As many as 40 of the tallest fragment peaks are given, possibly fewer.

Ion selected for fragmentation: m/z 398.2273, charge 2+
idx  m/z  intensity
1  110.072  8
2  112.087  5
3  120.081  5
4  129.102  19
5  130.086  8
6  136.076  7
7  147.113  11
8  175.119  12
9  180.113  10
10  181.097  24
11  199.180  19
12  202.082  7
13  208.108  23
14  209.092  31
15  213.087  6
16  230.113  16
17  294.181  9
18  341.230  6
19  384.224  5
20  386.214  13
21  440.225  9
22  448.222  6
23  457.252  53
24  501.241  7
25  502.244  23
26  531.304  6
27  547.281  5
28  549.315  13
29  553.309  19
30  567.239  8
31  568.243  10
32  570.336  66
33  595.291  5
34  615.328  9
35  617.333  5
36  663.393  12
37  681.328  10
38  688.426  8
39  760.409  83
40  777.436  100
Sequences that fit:
- QPLARPN, very strong
Mods: none; Formula: C34H58N12O10; Theoretical neutral mass: 794.4399 Da; Intensity explained: 39%; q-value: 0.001; Neutral mass: 794.440 Da; Termini: one end was not made by the enzyme; Order not fixed by the main ion series: Q1-P2
Annotated peaks: imm R-NH3 112.087; b2-H2O 208.108; b2-NH3 209.092; y2-NH3 213.087; y2 230.113; internal-LAR 341.230; y3 386.214; y4-NH3 440.225; y4 457.252; b5-NH3 549.315; y5-NH3 553.309; y5 570.336; b6 663.393

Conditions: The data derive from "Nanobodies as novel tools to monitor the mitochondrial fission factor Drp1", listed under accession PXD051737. Sampled organism(s): Homo sapiens. Conditions of this sample: strain: U2OS; material: cell lysate pull-down (bound fraction); extract: nanotrap immunoprecipitation. Enzymatic digestion was performed using trypsin. The measurements were made on Q Exactive HF. Fragment m/z values are singly charged equivalents where a charge could be assigned, and as recorded otherwise.